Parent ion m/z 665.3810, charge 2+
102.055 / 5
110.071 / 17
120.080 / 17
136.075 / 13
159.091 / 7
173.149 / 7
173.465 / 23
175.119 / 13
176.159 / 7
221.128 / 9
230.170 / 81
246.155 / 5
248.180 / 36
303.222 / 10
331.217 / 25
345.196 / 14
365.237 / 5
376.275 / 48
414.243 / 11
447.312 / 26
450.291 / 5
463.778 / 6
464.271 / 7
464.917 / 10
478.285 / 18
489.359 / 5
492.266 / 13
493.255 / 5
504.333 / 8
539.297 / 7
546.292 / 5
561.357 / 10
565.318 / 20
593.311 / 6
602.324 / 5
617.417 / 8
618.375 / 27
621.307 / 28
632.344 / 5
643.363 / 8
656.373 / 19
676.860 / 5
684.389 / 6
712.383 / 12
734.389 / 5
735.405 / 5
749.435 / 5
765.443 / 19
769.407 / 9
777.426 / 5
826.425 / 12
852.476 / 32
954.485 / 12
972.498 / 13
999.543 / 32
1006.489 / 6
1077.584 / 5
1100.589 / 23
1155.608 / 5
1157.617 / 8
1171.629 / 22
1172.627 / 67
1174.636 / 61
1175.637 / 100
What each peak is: 376.275 -> y1 +K(+229.16) | 504.333 -> y2 +Q | 561.357 -> y3 +G | 618.375 -> y4 +G | 765.443 -> y5 +F | 852.476 -> y6 +S | 999.543 -> y7 +F | 331.217 -> b1 +(+229.16)-T | 478.285 -> b2 +F | 565.318 -> b3 +S | 712.383 -> b4 +F | 769.407 -> b5 +G | 826.425 -> b6 +G | 954.485 -> b7 +Q | 303.222 -> a1 | 450.291 -> a2 | 684.389 -> a4 | 656.373 -> parent-H2O++ | 120.080 -> imm F | 230.170 -> tag ion
Sequences that fit:
  (+229.16)-TFSFGGQK(+229.16)	0.99
Chemical formula: C56[13C]8H98N12[15N]2O16; Monoisotopic mass: 1328.7494 Da; Mass error: -1.5 ppm; Intensity explained: 39%; Cleavages seen: 7 of 7; From protein: Uncharacterized protein (CTHT_0010220, G0S0J3); Location: 143-150; Species: Chaetomium thermophilum

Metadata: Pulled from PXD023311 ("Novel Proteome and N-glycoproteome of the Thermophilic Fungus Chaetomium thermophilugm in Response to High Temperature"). The sample was sourced from Thermochaetoides thermophila. Sample conditions: strain: CGMCC 3.17990; material: mycelium; medium: CCM medium; time: 3 days growth; temperature: 30, 50 and 55 °C mixed in one TMT set; fraction: 7. Protease used: trypsin. Fragmentation by HCD; spectra measured on Q Exactive Plus.